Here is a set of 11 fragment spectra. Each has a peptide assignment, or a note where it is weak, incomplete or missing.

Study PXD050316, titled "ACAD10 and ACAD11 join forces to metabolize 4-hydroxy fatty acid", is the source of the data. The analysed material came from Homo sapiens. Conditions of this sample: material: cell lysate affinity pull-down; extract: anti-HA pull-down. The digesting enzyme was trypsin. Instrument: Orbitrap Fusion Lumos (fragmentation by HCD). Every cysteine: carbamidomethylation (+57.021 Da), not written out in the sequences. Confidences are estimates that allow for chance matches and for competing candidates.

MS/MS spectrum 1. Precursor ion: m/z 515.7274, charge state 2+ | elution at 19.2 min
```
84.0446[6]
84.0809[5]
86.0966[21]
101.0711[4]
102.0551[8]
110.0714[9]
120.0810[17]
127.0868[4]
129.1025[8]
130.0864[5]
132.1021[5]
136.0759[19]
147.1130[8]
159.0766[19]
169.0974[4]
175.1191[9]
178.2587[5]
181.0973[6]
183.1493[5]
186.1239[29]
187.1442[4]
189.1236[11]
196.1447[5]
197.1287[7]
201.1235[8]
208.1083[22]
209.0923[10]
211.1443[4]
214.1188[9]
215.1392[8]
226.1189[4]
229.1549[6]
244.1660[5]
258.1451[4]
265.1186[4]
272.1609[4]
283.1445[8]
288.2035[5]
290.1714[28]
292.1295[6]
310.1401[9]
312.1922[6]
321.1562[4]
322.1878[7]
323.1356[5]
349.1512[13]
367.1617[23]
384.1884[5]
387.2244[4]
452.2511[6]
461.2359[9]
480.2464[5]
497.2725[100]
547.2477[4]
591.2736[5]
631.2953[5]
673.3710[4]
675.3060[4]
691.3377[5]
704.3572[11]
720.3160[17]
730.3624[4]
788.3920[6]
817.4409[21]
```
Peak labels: 175.1191 y1 +R; 720.3160 y6; 283.1445 a2; 84.0446 imm. E-H2O; 102.0551 imm. E; 120.0810 imm. F; 136.0759 imm. Y
Interpretation: FYDETEAR
Confidence: 25%
Alternative assignments: nothing close

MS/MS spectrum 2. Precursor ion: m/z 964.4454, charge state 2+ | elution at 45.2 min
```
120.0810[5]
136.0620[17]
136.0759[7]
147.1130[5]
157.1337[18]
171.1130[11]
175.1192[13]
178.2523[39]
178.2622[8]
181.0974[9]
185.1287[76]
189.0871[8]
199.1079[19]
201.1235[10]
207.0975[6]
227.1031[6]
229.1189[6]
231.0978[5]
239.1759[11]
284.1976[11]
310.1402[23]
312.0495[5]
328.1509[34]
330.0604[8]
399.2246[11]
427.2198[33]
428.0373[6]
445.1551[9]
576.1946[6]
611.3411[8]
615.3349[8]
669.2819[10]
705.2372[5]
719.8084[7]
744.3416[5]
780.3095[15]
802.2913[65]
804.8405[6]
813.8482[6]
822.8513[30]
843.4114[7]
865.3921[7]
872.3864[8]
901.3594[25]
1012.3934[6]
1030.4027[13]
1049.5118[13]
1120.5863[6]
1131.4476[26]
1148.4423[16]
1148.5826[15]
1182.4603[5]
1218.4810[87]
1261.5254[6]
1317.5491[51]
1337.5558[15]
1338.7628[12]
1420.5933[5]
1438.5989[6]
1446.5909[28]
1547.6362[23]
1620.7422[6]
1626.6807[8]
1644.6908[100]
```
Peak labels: 207.0975 y2 +ST; 445.1551 y4 +D[+21.9819]T; 576.1946 y5 +M; 705.2372 y6 +E; 802.2913 y7 +P; 901.3594 y8 +V; 1030.4027 y9 +E; 1131.4476 y10 +T; 1218.4810 y11 +S; 1317.5491 y12 +V; 1446.5909 y13 +E; 1547.6362 y14 +T; 1644.6908 y15 +P; 185.1287 b2 +LA; 284.1976 b3 +V; 611.3411 b6 +PTE; 1620.7422 b15; 189.0871 y2-H2O; 1012.3934 y9-H2O; 1626.6807 y15-H2O; 157.1337 a2; 171.1130 int AV; 181.0974 int PT-H2O; 199.1079 int PT; 201.1235 int EV-CO; 227.1031 int PE; 229.1189 int EV; 231.0978 int TE; 310.1402 int PTE-H2O; 328.1509 int PTE; 427.2198 int VPTE
Interpretation: LAVPTEVSTEVPEMDTST, carrying a sodium ion in place of a proton (+21.982 Da) at an undetermined site
Confidence: 90%
Alternative assignments: nothing close
Source protein: Zinc finger protein 593 (ZNF593, O00488); Protein positions: 117-134

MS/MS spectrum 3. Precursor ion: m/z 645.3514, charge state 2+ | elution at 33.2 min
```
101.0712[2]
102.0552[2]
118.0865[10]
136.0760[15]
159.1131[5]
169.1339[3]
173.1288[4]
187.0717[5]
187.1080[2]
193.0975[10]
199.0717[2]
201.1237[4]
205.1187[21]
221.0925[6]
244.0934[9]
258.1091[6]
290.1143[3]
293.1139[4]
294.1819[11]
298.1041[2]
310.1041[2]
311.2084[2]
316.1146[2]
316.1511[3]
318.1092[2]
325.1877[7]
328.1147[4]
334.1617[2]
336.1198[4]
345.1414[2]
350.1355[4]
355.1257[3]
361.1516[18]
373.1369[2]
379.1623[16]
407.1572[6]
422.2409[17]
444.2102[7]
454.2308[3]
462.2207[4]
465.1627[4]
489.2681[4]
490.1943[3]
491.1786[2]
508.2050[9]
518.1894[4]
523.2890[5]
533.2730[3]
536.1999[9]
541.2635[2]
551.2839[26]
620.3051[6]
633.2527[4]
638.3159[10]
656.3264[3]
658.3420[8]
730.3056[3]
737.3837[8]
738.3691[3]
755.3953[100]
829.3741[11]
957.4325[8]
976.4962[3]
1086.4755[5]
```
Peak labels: 489.2681 y5; 976.4962 y10; 201.1237 b2 +SL; 173.1288 a2
Interpretation: SLLSTDALPSASK
Confidence: 35%
Alternative assignments: nothing close

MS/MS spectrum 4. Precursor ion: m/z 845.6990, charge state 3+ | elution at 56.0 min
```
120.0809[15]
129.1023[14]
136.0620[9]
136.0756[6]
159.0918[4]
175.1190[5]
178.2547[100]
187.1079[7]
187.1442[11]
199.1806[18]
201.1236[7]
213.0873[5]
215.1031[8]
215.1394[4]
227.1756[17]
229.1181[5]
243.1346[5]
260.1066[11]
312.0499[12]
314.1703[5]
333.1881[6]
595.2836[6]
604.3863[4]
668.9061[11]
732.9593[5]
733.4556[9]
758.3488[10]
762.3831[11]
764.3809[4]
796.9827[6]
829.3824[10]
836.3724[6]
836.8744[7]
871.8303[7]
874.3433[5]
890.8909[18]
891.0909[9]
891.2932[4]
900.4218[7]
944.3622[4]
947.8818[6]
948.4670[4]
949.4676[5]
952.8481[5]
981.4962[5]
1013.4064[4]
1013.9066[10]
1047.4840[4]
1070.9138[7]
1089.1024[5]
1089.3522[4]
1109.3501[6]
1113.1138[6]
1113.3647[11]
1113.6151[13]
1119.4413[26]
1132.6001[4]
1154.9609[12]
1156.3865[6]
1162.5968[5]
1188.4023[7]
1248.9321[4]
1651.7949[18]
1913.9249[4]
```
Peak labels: 175.1190 y1 +R; 333.1881 y3 +SA; 595.2836 y5 +FD; 758.3488 y6 +Y; 829.3824 y7 +A; 900.4218 y8 +A; 1047.4840 y9 +F; 874.3433 y15 2+; 947.8818 y16 2+ +F; 1013.4064 y17 2+ +M; 1070.9138 y18 2+ +D; 1119.4413 y19 2+ +P; 1154.9609 y20 2+ +A; 227.1756 b2 +LL; 199.1806 a2; 120.0809 imm. F; 136.0756 imm. Y; 1013.9066 y17 2+ 13C
Interpretation: LLAPDMFTESDDMFAAYFDSAR plus a sodium ion in place of a proton (+21.982 Da), site not determined
Confidence: 90%
Alternative assignments: nothing close
Source protein: Serine/threonine-protein kinase PRP4 homolog (PRP4K, Q13523); Protein positions: 627-648

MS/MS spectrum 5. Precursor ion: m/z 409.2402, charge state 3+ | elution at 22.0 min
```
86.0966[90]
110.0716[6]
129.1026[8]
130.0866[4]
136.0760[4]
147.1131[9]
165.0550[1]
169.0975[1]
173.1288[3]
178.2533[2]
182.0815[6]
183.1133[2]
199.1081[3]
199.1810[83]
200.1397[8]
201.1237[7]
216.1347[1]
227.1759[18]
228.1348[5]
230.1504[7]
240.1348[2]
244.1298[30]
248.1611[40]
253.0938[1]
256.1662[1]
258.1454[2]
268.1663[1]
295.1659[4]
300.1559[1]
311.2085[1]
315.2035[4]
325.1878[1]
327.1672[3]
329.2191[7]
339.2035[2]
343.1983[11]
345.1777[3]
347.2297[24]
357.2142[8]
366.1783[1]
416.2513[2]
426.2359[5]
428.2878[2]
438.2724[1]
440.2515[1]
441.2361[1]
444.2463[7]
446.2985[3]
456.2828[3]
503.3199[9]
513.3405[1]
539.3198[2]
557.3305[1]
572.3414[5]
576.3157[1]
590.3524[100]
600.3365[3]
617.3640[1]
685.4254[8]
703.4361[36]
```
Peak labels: 147.1131 y1 +K; 173.1288 y3 2+ +VV; 513.3405 y5 +PA; 253.0938 b2 +HD; 366.1783 b3 +L; 576.3157 b5 +PL; 441.2361 b8 2+ +HPA; 129.1026 y1-H2O; 130.0866 y1-NH3; 86.0966 imm. L/I; 110.0716 imm. H
Interpretation: HDLPLHPAVVK
Confidence: 25%
Alternative assignments: VKDPTKALPEK (10%)

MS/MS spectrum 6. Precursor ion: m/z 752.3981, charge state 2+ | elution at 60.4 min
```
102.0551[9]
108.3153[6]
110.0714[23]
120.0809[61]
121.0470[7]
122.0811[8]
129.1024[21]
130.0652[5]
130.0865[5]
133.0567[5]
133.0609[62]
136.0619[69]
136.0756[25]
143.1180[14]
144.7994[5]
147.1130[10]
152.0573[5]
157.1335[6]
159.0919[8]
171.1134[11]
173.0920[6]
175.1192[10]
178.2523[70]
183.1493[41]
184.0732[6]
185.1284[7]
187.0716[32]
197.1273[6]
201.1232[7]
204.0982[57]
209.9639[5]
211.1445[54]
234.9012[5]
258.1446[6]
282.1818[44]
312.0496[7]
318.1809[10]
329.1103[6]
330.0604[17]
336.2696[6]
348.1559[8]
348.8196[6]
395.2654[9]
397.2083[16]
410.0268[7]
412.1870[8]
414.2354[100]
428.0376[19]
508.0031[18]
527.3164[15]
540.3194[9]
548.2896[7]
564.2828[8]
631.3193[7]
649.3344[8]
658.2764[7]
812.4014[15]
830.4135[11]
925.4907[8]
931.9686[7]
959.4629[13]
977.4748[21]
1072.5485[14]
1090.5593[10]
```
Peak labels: 133.0609 y1 +N; 204.0982 y2 +A; 414.2354 y4 +PL; 527.3164 y5 +L; 171.1134 b2 +LG; 318.1809 b3 +F; 830.4135 b7; 977.4748 b8 +F; 1090.5593 b9 +L; 187.0716 y2-NH3; 397.2083 y4-NH3; 548.2896 b5-H2O; 649.3344 b6-H2O; 812.4014 b7-H2O; 959.4629 b8-H2O; 1072.5485 b9-H2O; 143.1180 a2; 157.1335 int LA-CO; 183.1493 int LP-CO; 185.1284 int LA; 211.1445 int LP; 282.1818 int PLA; 395.2654 int LPLA; 412.1870 int TYF; 120.0809 imm. F; 136.0756 imm. Y
Interpretation: LGFFTTYFLPLAN
Confidence: 99%
Alternative assignments: nothing close
Modifications: none; Chemical formula: C76H106N14O18; Calculated mass: 1502.7810 Da; Matched intensity: 60%; Source protein: RRP12-like protein (RRP12, Q5JTH9); Protein positions: 582-594

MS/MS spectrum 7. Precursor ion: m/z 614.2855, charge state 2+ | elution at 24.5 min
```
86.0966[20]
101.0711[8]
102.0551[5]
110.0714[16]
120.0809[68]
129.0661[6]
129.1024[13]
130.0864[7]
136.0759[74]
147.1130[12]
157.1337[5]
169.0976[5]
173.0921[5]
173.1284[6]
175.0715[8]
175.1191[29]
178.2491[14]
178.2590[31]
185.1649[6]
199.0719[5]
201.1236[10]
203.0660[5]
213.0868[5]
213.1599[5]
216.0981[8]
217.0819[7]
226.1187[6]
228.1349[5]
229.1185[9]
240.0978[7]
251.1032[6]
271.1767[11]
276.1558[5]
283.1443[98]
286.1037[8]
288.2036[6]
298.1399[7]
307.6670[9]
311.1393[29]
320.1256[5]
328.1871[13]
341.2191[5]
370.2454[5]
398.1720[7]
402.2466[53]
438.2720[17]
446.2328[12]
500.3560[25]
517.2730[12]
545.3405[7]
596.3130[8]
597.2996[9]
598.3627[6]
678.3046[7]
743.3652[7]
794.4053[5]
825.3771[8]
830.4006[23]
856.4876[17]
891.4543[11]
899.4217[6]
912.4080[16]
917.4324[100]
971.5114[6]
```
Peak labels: 175.1191 y1 +R; 288.2036 y2 +L; 402.2466 y3 +N; 517.2730 y4 +N[+0.9840]; 307.6670 y5 2+ +P; 743.3652 y6 +E; 830.4006 y7 +S; 917.4324 y8 +S; 311.1393 b2 +FY; 398.1720 b3 +S; 271.1767 y2-NH3; 597.2996 y5-NH3; 899.4217 y8-H2O; 283.1443 a2; 175.0715 int SS; 199.0719 int SE-H2O; 213.0868 int PN[+0.9840]; 217.0819 int SE; 228.1349 int NL; 251.1032 int YS; 86.0966 imm. L/I; 102.0551 imm. E; 120.0809 imm. F; 136.0759 imm. Y
Interpretation: FYSSEPN[+0.9840]NLR
Confidence: 85%
Alternative assignments: FYSSEPNN[+0.9840]LR (10%)
Modifications: deamidation on N7; Chemical formula: C54H78N14O19; Calculated mass: 1226.5568 Da; Matched intensity: 62%; Source protein: Band 4.1-like protein 5 (EPB41L5, Q9HCM4); Protein positions: 122-131

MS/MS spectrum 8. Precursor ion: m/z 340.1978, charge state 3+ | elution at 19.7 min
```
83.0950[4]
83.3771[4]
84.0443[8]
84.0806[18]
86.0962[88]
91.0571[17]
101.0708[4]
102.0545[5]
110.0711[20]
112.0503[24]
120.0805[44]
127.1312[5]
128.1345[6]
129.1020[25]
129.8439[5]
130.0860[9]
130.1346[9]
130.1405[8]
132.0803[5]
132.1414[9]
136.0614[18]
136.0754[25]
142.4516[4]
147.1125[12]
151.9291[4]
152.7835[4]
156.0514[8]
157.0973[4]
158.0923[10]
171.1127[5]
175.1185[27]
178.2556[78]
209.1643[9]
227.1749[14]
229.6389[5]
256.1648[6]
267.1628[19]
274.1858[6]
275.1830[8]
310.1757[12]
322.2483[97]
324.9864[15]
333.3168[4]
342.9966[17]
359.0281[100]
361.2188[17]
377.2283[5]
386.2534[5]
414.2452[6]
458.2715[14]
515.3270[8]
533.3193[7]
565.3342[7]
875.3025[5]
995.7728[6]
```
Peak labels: 175.1185 y1 +R; 274.1858 y2 +V; 361.2188 y3 +S; 458.2715 y4 +P; 229.6389 y4 2+; 157.0973 b2 +GV; 414.2452 b4 +RT; 158.0923 y1-NH3; 129.1020 a2; 386.2534 a4; 120.0805 imm. F
Interpretation: GVRTFPSVR
Confidence: 95%
Alternative assignments: nothing close
Modifications: none; Chemical formula: C45H75N15O12; Calculated mass: 1017.5720 Da; Matched intensity: 18%

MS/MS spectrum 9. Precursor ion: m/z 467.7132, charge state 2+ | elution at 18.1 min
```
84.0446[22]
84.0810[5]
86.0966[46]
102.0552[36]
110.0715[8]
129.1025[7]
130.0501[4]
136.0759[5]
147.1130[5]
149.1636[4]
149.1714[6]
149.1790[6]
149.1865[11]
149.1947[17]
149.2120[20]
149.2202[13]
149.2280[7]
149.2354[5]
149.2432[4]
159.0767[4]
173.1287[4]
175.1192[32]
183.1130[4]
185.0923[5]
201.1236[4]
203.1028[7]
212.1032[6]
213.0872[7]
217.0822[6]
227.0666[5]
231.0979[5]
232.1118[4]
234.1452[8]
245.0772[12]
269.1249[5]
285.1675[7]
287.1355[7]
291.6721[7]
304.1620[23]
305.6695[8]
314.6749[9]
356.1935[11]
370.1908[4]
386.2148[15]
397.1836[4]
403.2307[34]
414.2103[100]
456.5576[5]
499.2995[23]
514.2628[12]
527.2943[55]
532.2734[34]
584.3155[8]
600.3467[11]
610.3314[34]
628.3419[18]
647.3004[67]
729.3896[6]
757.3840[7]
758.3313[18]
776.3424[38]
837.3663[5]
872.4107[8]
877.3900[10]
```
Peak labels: 147.1130 y1 +K; 234.1452 y2 +S; 837.3663 y7; 213.0872 b2 +PD; 129.1025 y1-H2O; 185.0923 a2; 84.0446 imm. E-H2O; 84.0810 imm. K-NH3; 86.0966 imm. L/I; 102.0552 imm. E
Interpretation: PDELMDSK
Confidence: 50%
Alternative assignments: nothing close

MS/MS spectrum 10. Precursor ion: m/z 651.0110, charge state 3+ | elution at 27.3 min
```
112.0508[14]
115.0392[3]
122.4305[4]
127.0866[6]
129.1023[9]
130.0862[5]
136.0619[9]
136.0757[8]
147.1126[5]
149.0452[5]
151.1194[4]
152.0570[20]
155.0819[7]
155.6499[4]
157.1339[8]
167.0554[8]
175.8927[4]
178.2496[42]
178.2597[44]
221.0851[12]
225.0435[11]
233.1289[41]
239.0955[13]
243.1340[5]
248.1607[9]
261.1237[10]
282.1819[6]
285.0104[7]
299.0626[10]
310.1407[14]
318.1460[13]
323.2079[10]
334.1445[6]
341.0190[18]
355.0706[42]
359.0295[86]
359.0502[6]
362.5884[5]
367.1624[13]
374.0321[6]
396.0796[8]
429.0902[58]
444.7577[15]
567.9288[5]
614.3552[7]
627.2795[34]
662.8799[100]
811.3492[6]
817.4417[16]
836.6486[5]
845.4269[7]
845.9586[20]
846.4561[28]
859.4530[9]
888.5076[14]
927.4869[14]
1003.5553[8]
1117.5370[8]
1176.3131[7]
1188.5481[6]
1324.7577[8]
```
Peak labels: 147.1126 y1 +K; 248.1607 y2 +T; 888.5076 y8; 444.7577 y8 2+; 614.3552 y11 2+ +PKN; 1324.7577 y12 +P; 662.8799 y12 2+; 817.4417 y15 2+ +PPD; 845.9586 y16 2+ +G; 927.4869 y17 2+ +Y; 261.1237 b2 +PY; 318.1460 b3 +G; 627.2795 b6 +PPD; 129.1023 y1-H2O; 130.0862 y1-NH3; 233.1289 a2; 310.1407 int PPD; 323.2079 int PPK; 367.1624 int GPPD; 136.0757 imm. Y; 846.4561 y16 2+ 13C
Interpretation: PYGPPDPPKNPEVTTITK
Confidence: 90%
Alternative assignments: nothing close
Modifications: none; Chemical formula: C89H139N21O28; Calculated mass: 1950.0098 Da; Matched intensity: 42%; Source protein: Titin (TTN, Q8WZ42); Protein positions: 22578-22595

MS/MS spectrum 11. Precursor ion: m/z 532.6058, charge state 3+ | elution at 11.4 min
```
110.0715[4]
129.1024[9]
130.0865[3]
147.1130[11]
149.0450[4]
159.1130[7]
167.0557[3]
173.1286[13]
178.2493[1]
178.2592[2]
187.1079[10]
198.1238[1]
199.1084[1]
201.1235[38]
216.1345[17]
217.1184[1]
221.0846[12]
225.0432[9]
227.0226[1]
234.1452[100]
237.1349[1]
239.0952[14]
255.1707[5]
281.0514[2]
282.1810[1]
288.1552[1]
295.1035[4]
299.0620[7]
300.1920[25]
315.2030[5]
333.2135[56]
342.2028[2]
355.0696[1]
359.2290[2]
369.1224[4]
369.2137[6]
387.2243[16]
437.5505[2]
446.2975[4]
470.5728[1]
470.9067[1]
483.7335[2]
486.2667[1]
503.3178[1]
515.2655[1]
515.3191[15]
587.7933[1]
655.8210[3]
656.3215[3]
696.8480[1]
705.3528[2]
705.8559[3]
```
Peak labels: 147.1130 y1 +K; 486.2667 y4 +HTT; 655.8210 y11 2+; 437.5505 y11 3+; 705.3528 y12 2+ +V; 470.5728 y12 3+; 187.1079 b2 +SV; 129.1024 y1-H2O; 130.0865 y1-NH3; 696.8480 y12-NH3 2+; 159.1130 a2; 110.0715 imm. H; 470.9067 y12 3+ 13C; 656.3215 y11 2+ 13C; 705.8559 y12 2+ 13C
Interpretation: SVVHEGLHNHHTTK
Confidence: 75%
Alternative assignments: nothing close